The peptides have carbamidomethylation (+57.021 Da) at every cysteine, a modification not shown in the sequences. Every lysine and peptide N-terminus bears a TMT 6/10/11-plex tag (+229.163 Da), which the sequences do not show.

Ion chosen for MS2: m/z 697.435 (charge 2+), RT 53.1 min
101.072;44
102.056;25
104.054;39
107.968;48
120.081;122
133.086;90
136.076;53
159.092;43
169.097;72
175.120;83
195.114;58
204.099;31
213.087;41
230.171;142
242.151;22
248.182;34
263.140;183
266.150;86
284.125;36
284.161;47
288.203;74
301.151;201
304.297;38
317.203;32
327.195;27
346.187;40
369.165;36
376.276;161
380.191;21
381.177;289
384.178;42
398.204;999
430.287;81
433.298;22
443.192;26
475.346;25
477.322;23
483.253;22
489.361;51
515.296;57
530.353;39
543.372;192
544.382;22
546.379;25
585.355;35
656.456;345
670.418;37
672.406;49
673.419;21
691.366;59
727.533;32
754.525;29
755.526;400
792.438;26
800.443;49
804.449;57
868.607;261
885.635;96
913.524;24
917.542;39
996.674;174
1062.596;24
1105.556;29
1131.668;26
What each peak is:
* 204.10 = y2 +AN
* 301.15 = y3 +P
* 398.20 = y4 +P
* 317.20 = b1 +S
* 430.29 = b2 +L
* 543.37 = b3 +L
* 656.46 = b4 +L
* 755.53 = b5 +V
* 868.61 = b6 +L
* 996.67 = b7 +Q
* 284.13 = y3-NH3
* 380.19 = y4-H2O
* 381.18 = y4-NH3
* 727.53 = a5
* 169.10 = internal PA
* 195.11 = internal PP
* 242.15 = internal LQ
* 266.15 = internal PPA
* 101.07 = imm Q
* 230.17 = whole tag
Best candidate: SLLLVLQPPAN (confidence 0.99)
Chemical formula: C62[13C]4H113N14[15N]O17; Calculated mass: 1392.8543 Da; Explained intensity: 62%; Order not shown by the fragments: A10-N11

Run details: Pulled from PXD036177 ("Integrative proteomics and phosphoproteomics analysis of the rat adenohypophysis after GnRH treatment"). The sample was taken from Rattus norvegicus. Sample details: material: adenohypophysis; multiplexed conditions: negative control and GnRH (gonadorelin) treated. enzyme=trypsin. Acquisition details: instrument Q Exactive HF, fragmentation HCD.